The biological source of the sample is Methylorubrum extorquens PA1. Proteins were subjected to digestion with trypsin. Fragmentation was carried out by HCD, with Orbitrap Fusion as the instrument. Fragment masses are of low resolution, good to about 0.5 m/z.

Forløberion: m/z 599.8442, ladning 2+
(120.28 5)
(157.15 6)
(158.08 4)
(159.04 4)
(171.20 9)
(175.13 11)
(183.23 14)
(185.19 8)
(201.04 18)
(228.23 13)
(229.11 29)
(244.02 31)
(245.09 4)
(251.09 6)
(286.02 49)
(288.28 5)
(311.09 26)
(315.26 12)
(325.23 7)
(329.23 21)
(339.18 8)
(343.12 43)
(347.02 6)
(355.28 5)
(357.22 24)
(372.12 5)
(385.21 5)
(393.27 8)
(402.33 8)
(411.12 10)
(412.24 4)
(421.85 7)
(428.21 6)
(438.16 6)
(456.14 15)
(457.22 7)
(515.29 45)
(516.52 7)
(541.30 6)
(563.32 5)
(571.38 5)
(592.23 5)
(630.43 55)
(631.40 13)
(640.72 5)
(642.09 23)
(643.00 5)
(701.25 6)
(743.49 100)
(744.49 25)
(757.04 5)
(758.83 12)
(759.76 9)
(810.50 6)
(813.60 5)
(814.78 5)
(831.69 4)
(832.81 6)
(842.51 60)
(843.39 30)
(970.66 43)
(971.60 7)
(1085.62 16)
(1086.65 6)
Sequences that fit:
1) IDGAVLDINLR | 0.99
PTMs: none | Molecular formula: C52H91N15O17 | Monoisotopic mass: 1197.6717 Da | Error: +1.8 ppm | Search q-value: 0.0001 | Observed mass: 1197.674 Da | Residues whose order the peaks leave open: none
Peak assignments: 157.15: y1-H2O | 175.13: y1 | 201.04: a2 | 229.11: b2 | 286.02: b3 | 288.28: y2 | 329.23: a4 | 339.18: b4-H2O | 357.22: b4 | 385.21: y3-NH3 | 402.33: y3 | 421.85: y7^2 | 438.16: b5-H2O | 456.14: b5 | 515.29: y4 | 541.30: a6 | 630.43: y5 | 631.40: y5 M+1 | 743.49: y6 | 744.49: y6 M+1 | 842.51: y7 | 843.39: y7 M+1 | 970.66: y9 | 971.60: y9 M+1 | 1085.62: y10 | 1086.65: y10 M+1